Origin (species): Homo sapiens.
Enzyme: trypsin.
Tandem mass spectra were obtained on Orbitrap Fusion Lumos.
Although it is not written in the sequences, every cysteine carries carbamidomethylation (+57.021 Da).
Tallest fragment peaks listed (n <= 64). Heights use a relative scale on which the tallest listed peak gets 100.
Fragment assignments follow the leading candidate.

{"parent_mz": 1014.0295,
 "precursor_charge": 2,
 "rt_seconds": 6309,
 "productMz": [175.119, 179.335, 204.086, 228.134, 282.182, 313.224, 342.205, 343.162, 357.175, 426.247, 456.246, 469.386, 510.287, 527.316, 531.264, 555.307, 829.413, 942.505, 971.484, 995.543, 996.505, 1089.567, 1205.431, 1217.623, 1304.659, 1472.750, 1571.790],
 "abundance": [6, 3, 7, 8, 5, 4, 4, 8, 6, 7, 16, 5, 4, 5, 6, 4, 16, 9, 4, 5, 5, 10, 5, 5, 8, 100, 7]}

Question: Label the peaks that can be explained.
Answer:
mz,ion
175.119,y1
426.247,y4
829.413,y9
942.505,y10
1089.567,y11
1217.623,y12
1304.659,y13
1472.750,y15
228.134,b3
456.246,b5
555.307,b6
527.316,a6
343.162,internal TSPG
357.175,internal GALD

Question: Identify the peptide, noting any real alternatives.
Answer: VGALDVPASQFLGSATSPGPR
Chance of being right: 99%

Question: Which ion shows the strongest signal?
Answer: The identity of the m/z 1472.750 peak is y15: the last 15 residues (PASQFLGSATSPGPR), charge 1+.

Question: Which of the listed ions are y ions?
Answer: y1, y4, y9, y10, y11, y12, y13 and y15.